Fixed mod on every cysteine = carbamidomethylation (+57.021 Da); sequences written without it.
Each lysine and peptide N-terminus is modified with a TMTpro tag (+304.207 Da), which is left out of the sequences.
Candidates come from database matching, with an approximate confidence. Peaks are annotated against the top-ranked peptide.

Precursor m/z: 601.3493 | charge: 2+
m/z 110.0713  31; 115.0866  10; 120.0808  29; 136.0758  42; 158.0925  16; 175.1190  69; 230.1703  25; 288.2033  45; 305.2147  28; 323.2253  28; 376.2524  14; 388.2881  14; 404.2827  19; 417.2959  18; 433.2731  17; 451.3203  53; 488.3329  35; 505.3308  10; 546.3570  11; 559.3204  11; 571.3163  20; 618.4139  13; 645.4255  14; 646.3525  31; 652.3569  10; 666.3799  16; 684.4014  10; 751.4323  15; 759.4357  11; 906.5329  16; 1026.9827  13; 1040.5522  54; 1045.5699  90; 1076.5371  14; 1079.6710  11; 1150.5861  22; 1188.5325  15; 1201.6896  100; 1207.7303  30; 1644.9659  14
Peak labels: 175.1190 = y1 | 288.2033 = y2 | 376.2524 = b1 | 652.3569 = b3 | 751.4323 = b4 | 158.0925 = y1-NH3 | 1201.6896 = p | 120.0808 = immonium F | 136.0758 = immonium Y | 305.2147 = cleaved tag
Potential peptides: {"AFEVYIR": "98%"}
Modified residues: only the fixed ones
Theoretical neutral mass: 1200.6827 Da
Precursor mass error: +1.1 ppm
Share of listed intensity explained: 35%
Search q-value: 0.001
Protein match: Intercellular adhesion molecule 2 (Icam2, F7F7V6)
Protein positions: 26-32
Species: Rattus norvegicus
Observed mass: 1200.684 Da
Stretches of unproven order: F2-E3

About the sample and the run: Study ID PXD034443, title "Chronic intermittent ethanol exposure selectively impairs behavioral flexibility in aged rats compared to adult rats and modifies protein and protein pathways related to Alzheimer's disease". Sample: Rattus norvegicus. Experimental condition: material: hippocampus; time: young adult (8 weeks old at start); tmt mix: ethanol gavage and water gavage rats; fraction: 7. Protease used: trypsin. The instrument was Q Exactive HF.